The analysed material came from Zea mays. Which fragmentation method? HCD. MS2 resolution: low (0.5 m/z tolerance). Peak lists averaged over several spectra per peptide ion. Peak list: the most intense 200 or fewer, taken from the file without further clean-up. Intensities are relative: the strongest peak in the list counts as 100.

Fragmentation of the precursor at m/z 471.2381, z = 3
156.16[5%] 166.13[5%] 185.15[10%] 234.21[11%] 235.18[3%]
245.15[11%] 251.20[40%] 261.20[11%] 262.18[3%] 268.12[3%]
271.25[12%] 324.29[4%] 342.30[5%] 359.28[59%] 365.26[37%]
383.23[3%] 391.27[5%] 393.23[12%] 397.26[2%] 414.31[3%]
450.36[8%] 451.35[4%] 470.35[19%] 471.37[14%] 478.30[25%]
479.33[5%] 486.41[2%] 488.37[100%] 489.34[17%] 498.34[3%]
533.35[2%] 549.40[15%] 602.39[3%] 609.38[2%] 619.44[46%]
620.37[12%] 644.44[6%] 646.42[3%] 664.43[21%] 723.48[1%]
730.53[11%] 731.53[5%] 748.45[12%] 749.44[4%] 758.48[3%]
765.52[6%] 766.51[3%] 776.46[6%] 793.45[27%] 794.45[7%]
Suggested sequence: LHNLADEMEALR
Certainty: 99%
Modified residues: none
Molecular formula: C59H98N18O20S
Monoisotopic mass: 1410.6925 Da
Matched intensity: 75%
Backbone bonds with an ion: 8 of 11
Stretches of unproven order: L1-H2, A10-R12
Matched peaks: 359.28 (y3); 488.37 (y4); 619.44 (y5); 748.45 (y6); 251.20 (b2); 365.26 (b3); 478.30 (b4); 549.40 (b5); 664.43 (b6); 793.45 (b7); 397.26 (b7 2+); 271.25 (y2-NH3); 342.30 (y3-NH3); 602.39 (y5-NH3); 234.21 (b2-NH3); 646.42 (b6-H2O); 776.46 (b7-NH3); 450.36 (a4); 479.33 (b4 iso1); 489.34 (y4 iso1); 620.37 (y5 iso1); 749.44 (y6 iso1); 794.45 (b7 iso1)